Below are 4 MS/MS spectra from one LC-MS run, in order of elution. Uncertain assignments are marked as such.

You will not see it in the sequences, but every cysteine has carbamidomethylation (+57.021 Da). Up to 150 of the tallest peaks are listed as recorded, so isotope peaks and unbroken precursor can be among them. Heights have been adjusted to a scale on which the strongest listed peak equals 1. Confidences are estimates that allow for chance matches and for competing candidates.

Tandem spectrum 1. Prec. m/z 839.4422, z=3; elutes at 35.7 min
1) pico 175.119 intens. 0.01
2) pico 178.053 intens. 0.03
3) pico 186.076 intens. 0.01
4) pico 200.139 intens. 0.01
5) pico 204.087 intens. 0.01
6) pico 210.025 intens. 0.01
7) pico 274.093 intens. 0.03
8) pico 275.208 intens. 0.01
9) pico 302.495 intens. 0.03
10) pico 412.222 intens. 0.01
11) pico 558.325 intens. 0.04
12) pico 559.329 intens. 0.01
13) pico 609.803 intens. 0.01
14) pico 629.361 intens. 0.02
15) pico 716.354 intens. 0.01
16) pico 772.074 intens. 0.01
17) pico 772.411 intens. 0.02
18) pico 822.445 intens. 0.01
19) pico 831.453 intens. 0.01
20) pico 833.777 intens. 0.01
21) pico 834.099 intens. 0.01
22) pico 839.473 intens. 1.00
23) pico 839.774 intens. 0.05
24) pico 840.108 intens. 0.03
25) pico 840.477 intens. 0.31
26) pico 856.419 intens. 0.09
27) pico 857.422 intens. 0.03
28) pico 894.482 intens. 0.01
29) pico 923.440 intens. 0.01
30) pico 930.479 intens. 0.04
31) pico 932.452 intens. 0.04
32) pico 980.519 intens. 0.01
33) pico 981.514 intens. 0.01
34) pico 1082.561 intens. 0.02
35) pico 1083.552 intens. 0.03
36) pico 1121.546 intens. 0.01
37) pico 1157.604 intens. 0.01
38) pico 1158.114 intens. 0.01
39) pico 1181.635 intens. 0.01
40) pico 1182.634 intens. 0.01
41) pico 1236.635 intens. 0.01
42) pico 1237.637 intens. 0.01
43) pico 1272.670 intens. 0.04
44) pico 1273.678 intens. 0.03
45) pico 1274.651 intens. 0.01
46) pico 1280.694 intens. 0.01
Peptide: NILDRQ[+0.9840]DPPSVVVTSHQAPGEKK (55%); N[+0.9840]ILDRQDPPSVVVTSHQAPGEKK (30%); none of these (15%)
The site of the modification is ambiguous.
Protein: Zinc-alpha-2-glycoprotein (AZGP1, P25311)
Measured neutral mass: 2515.305 Da
Annotation under the best match: y2 = 275.208, y5 = 558.325, y6 = 629.361, y8 = 894.482, y10 = 1082.561, y11 = 1181.635, y12 = 1280.694, b7 = 856.419, b11 = 1236.635, b21 2+ = 1121.546, y16-NH3 2+ = 822.445, b11-H2O 2+ = 609.803, a2 = 200.139, prec-NH3 3+ = 833.777, int PGEK = 412.222, y5 M+1 = 559.329, b7 M+1 = 857.422, y11 M+1 = 1182.634, b11 M+1 = 1237.637

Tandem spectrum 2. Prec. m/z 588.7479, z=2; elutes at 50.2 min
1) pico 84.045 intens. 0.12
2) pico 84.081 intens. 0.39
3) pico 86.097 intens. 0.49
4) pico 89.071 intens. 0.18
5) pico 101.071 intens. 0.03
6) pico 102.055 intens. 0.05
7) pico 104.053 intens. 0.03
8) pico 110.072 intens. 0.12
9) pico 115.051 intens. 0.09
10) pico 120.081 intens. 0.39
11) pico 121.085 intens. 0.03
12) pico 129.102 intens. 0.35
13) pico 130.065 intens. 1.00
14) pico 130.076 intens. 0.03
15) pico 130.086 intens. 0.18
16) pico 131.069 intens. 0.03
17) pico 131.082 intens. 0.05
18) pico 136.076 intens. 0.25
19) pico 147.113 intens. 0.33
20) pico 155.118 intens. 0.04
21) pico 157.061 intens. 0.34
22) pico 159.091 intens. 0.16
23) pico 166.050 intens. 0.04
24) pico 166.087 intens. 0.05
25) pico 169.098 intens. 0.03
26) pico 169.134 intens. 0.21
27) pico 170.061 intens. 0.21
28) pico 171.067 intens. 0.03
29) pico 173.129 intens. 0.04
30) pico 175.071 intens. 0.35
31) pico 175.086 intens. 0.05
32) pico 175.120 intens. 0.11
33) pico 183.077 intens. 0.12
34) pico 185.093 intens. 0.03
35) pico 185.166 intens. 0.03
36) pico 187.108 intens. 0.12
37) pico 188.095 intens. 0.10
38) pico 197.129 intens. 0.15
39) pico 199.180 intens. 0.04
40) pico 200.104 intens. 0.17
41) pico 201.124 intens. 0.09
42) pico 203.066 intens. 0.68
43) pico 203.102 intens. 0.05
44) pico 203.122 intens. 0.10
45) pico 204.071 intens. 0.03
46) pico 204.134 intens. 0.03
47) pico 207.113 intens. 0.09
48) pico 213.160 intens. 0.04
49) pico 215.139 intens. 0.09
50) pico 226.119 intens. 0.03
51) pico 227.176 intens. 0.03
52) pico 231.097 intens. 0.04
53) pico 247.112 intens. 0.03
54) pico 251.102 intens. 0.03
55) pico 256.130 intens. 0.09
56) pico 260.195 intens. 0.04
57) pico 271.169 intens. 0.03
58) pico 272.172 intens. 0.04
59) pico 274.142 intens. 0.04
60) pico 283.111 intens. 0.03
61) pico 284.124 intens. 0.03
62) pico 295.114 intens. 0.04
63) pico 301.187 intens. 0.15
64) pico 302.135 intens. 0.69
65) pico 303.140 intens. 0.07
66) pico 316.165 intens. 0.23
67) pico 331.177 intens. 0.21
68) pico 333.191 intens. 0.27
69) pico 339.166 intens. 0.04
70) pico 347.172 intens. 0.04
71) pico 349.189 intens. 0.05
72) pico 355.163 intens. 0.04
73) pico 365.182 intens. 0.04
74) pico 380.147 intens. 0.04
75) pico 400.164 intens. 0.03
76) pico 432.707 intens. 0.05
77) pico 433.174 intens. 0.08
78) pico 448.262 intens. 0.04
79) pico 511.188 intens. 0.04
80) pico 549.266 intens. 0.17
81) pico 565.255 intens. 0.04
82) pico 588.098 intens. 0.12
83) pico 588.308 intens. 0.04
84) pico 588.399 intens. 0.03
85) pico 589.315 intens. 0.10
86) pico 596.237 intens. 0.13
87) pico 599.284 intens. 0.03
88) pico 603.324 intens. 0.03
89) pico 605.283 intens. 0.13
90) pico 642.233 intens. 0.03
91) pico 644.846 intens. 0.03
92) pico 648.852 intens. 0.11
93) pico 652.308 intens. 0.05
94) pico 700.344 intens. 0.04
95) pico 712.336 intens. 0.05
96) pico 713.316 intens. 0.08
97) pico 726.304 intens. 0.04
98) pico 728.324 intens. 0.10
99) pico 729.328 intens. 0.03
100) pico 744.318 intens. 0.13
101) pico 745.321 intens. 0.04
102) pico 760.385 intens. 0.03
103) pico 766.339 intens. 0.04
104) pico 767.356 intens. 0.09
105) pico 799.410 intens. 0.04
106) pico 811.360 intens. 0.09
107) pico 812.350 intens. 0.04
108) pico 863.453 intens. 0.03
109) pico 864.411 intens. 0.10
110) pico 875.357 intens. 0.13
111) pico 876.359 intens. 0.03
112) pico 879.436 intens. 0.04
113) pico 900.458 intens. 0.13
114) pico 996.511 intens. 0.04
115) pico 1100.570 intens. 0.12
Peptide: SDVMYTDW[+31.9898]K (35%); none of these (65%)
Measured neutral mass: 1175.481 Da
Annotation: y1 = 147.113, y2 = 365.182, y5 = 744.318, y6 = 875.357, b2 = 203.066, b3 = 302.135, b4 = 433.174, b5 = 596.237, y1-H2O = 129.102, y1-NH3 = 130.086, y2-H2O = 347.172, y5-H2O = 726.304, b3-H2O = 284.124, a2 = 175.071, a3 = 274.142, int YTD = 380.147, int MYTD = 511.188, imm(K-NH3) = 84.081, imm(M) = 104.053, imm(Y) = 136.076, imm(W) = 159.091, b2 M+1 = 204.071, b3 M+1 = 303.140, y5 M+1 = 745.321, y6 M+1 = 876.359

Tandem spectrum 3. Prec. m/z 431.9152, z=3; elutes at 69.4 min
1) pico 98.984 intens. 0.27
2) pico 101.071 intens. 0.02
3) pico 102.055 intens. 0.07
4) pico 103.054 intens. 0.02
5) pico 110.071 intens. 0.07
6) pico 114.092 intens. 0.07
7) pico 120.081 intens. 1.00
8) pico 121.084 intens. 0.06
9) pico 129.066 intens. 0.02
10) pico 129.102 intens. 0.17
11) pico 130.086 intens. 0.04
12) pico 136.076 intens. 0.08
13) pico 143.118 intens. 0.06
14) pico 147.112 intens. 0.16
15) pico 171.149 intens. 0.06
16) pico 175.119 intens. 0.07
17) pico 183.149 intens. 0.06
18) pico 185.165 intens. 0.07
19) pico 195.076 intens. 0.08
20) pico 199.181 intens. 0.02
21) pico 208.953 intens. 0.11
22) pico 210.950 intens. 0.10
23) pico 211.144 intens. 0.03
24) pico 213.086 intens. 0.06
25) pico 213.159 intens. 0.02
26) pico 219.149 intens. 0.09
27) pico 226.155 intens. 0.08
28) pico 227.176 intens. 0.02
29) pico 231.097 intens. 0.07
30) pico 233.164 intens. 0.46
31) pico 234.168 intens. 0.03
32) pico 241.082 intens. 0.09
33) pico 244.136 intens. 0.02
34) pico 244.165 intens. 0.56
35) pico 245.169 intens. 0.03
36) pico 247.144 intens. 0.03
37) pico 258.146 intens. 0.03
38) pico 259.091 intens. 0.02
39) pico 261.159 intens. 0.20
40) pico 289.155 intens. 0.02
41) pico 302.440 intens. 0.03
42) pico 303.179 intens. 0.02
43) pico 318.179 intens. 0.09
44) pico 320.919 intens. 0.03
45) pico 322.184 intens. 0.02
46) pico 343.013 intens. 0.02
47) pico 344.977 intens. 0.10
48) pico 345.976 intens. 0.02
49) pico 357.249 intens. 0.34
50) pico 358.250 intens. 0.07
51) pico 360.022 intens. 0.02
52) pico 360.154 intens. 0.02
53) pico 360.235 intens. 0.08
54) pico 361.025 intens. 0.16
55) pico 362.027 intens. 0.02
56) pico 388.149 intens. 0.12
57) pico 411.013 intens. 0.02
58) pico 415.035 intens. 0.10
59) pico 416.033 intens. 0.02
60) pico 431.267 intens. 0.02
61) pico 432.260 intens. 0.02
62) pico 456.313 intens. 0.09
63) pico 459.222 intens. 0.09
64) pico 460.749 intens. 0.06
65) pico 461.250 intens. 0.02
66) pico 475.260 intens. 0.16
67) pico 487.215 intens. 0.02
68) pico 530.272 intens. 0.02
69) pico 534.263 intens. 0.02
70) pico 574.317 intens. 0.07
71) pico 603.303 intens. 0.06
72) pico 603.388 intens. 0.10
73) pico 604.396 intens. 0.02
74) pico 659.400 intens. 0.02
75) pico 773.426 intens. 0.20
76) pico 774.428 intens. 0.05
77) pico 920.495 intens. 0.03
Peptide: FLLFGIQDGKR (75%); none of these (25%)
Measured neutral mass: 1292.724 Da
Annotation: y1 = 175.119, y3 = 360.235, y4 = 475.260, y7 = 773.426, y8 = 920.495, y8 2+ = 460.749, b2 = 261.159, a2 = 233.164, int LFG = 318.179, int LLFG = 431.267, imm(Q) = 101.071, imm(F) = 120.081, imm(F) M+1 = 121.084, a2 M+1 = 234.168, y8 2+ M+1 = 461.250, y7 M+1 = 774.428

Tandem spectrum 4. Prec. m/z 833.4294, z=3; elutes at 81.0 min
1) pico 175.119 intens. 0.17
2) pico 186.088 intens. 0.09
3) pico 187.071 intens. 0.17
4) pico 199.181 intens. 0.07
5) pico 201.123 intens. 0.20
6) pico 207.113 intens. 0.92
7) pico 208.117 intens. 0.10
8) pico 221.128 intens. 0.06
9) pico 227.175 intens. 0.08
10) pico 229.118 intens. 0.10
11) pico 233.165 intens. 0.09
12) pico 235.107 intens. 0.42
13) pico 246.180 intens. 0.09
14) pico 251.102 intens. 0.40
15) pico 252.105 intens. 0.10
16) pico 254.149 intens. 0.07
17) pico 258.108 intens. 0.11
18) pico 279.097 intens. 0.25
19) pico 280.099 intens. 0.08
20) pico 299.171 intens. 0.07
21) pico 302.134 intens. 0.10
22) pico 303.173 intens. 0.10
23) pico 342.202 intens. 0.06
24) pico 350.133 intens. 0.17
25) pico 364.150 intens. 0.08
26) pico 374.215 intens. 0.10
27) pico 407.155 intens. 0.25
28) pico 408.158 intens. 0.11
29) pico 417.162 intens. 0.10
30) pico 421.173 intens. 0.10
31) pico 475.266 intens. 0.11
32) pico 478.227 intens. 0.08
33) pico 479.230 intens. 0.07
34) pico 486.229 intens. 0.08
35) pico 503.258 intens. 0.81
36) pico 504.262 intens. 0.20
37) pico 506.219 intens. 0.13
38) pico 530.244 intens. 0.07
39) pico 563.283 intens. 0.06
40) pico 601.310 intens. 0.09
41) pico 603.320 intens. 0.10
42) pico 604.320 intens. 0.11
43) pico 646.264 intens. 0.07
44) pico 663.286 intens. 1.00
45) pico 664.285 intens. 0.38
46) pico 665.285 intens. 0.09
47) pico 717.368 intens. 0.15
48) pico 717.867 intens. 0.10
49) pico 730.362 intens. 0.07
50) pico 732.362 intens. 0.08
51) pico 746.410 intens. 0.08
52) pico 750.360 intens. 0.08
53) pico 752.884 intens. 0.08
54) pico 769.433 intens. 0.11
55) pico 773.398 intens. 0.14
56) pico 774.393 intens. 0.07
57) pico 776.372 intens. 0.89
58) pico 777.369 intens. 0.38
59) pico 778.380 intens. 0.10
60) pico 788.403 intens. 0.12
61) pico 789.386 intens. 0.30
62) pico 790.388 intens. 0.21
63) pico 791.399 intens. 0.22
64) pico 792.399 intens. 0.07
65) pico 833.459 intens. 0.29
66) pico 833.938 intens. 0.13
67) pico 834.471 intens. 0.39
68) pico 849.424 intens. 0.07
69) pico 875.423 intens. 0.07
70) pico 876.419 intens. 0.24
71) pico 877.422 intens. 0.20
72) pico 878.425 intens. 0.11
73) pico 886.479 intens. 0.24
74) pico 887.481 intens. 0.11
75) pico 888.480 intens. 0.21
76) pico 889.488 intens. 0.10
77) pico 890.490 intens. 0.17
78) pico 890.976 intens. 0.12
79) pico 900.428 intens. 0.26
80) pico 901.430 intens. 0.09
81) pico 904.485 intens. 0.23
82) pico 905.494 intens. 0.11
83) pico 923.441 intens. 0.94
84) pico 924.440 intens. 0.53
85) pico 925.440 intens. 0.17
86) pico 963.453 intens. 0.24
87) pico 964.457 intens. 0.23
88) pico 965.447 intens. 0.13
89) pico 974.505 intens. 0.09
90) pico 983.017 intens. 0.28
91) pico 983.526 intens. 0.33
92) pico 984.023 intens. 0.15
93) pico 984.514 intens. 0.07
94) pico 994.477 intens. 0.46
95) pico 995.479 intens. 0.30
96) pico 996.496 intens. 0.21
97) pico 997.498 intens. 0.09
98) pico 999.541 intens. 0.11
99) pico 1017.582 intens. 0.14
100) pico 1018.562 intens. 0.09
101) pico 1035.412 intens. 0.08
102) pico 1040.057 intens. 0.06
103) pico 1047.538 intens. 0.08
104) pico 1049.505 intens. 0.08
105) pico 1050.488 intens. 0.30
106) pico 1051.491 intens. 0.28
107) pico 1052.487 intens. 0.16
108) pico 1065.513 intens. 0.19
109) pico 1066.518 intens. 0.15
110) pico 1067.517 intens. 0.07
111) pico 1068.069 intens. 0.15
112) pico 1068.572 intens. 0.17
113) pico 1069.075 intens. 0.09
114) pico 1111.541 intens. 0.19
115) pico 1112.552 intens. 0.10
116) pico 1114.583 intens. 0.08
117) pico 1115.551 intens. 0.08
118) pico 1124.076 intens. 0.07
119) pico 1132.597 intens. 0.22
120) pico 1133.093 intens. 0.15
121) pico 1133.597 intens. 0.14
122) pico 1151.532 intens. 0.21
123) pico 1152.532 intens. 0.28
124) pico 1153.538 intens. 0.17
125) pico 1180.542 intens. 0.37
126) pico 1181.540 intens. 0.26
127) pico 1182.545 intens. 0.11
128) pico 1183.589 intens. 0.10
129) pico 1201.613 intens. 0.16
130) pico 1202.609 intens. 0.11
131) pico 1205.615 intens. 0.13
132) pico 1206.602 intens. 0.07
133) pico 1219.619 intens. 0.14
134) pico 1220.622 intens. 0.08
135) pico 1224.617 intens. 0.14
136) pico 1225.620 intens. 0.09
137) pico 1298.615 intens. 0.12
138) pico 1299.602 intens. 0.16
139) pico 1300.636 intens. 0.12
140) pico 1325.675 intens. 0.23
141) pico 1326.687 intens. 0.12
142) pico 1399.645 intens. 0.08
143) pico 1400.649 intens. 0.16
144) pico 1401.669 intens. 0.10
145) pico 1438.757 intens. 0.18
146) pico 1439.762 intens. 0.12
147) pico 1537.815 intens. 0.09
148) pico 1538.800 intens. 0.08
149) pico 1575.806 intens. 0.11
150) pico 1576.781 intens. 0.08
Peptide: SFEGLGQLEVLTLDHNQLQ[+0.9840]EVK (40%); SFEGLGQLEVLTLDHNQ[+0.9840]LQEVK (35%); SFEGLGQLEVLTLDHN[+0.9840]QLQEVK (20%)
The site of the modification is ambiguous.
Protein: Insulin-like growth factor-binding protein complex acid labile subunit (IGFALS, P35858)
Measured neutral mass: 2497.266 Da
Annotation under the best match: y2 = 246.180, y8 = 996.496, y9 = 1111.541, y10 = 1224.617, y11 = 1325.675, y12 = 1438.757, y13 = 1537.815, y15 2+ = 890.490, y17 2+ = 983.017, y19 2+ = 1068.069, y20 2+ = 1132.597, b2 = 235.107, b3 = 364.150, b4 = 421.173, y10-H2O = 1206.602, y17-NH3 2+ = 974.505, y20-NH3 2+ = 1124.076, a2 = 207.113, int LGQ = 299.171, int LEV = 342.202, a2 M+1 = 208.117, y17 2+ M+1 = 983.526, y17 2+ M+2 = 984.023, y8 M+1 = 997.498, y19 2+ M+1 = 1068.572, y19 2+ M+2 = 1069.075, y9 M+1 = 1112.552, y20 2+ M+1 = 1133.093, y20 2+ M+2 = 1133.597, y10 M+1 = 1225.620, y11 M+1 = 1326.687, y12 M+1 = 1439.762

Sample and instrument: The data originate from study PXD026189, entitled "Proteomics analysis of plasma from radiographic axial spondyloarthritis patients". Species of origin: Homo sapiens. Experimental condition: material: depleted plasma; treatment: adalimumab; clinical group: axial spondyloarthritis, non-responder. Proteolytic enzyme: trypsin. For these measurements the instrument was Q Exactive HF.